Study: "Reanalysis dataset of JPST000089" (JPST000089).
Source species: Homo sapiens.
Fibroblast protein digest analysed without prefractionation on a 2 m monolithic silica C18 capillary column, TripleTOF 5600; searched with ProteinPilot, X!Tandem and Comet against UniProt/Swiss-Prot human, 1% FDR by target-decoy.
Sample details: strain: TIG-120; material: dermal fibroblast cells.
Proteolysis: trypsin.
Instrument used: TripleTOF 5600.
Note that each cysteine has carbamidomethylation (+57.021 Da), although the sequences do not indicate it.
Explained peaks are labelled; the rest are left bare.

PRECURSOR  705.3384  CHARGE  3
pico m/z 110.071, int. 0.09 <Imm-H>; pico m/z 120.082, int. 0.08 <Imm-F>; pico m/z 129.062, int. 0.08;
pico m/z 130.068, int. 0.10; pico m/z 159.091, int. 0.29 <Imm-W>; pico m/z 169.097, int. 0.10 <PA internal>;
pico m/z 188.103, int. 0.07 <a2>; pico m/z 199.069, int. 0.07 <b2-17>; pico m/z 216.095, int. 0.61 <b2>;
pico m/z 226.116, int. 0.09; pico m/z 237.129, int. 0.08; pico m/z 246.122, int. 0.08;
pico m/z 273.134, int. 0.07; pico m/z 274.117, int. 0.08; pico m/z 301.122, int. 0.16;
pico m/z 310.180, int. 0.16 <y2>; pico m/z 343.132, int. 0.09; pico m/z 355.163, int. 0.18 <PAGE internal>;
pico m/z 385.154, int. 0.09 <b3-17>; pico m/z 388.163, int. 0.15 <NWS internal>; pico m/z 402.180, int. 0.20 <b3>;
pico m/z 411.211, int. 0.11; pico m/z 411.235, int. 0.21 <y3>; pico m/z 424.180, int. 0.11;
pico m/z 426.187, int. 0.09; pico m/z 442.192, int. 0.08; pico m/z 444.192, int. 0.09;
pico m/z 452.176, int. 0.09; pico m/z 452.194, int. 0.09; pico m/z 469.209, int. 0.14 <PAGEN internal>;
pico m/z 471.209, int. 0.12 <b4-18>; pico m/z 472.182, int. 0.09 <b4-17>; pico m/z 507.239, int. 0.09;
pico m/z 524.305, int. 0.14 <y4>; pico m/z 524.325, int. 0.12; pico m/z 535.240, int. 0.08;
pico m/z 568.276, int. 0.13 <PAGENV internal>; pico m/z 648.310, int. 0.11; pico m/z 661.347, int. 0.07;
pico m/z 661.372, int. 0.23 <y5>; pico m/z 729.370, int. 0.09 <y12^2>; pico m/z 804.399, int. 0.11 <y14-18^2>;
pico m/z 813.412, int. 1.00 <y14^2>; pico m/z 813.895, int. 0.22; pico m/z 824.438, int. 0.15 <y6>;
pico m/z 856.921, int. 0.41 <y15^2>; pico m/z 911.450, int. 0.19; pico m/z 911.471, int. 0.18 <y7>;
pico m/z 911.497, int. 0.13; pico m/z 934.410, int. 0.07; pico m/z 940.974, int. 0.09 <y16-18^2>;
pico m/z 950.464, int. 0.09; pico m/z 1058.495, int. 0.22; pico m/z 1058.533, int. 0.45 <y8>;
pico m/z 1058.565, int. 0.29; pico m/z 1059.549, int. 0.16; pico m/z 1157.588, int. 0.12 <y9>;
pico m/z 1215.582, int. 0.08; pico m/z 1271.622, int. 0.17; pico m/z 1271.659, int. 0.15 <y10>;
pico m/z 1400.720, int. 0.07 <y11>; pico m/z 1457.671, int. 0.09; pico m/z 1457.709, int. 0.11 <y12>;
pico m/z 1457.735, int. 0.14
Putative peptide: TNWSPAGENVFSYHITYK
Conf.: 99%
Modifications: none | Elemental formula: C98H136N24O29 | Backbone bonds with an ion: 14 of 17 | Protein match: Collagen alpha-1(XII) chain (COL12A1, Q99715) | Order not shown by the fragments: T1-N2, P5-A6, Y17-K18